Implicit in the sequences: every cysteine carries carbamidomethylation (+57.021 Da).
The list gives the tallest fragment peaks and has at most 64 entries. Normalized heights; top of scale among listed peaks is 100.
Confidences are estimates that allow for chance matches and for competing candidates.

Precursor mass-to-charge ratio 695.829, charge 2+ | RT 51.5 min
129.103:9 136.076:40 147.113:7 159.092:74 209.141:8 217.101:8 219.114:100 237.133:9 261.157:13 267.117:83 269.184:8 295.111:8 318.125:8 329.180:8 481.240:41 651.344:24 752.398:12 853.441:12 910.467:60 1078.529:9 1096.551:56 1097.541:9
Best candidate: YMWGTTGIGYNK [99%]
Formula: C64H91N15O18S | Source protein: Putrescine-binding periplasmic protein (BruAb1_1599, Q57BR1) | Measured neutral mass: 1389.643 Da | Residues whose order the peaks leave open: Y1-M2, G7-I8, G9-Y10
Labelled peaks:
y1-H2O	129.103
Imm-Y	136.076
y1	147.113
Imm-W	159.092
y2	261.157
a2	267.117
b2	295.111
internal-MW	318.125
internal-TGIG	329.180
y4	481.240
y6	651.344
y7	752.398
y8	853.441
y9	910.467
y10-H2O	1078.529
y10	1096.551

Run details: Organism(s): Brucella abortus. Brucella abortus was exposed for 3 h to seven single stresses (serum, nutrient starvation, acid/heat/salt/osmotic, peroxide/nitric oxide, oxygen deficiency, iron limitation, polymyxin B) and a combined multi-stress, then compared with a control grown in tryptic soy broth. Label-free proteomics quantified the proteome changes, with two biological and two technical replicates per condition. Recorded for this sample: strain: 104-M; material: cells. Peptides were generated by digestion with trypsin. Instrument for these spectra: Q Exactive.